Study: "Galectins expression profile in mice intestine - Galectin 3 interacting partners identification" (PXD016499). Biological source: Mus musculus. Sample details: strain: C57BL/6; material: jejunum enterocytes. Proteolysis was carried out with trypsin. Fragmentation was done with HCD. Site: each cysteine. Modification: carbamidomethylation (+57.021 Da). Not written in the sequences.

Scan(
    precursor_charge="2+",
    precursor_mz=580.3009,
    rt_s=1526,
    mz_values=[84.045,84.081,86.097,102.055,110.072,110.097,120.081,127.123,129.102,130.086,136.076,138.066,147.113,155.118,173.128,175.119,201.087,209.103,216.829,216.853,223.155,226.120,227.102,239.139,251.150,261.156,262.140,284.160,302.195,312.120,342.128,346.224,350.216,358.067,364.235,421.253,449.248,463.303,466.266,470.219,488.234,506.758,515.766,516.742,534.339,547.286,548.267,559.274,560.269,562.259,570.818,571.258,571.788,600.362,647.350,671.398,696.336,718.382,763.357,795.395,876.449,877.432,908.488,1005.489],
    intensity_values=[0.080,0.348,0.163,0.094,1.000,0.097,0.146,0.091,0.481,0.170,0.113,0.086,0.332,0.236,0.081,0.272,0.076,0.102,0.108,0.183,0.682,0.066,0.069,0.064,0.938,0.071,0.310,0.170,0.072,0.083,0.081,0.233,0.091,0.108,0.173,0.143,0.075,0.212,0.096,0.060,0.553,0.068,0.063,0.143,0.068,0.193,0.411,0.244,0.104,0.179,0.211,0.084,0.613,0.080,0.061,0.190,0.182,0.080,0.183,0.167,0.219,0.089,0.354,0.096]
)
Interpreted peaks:
84.045: imm(E-H2O)
84.081: imm(K-NH3)
86.097: imm(L/I)
102.055: imm(E)
127.123: a1
155.118: b1
175.119: y1
284.160: b2
466.266: b4-H2O
547.286: y5
571.788: precursor-NH3 2+
763.357: y7
876.449: y8
1005.489: y9
Peptide matches: {"(+26)-KELSEPSSTR": 0.35, "anything else": 0.65}
Observed mass: 1158.587 Da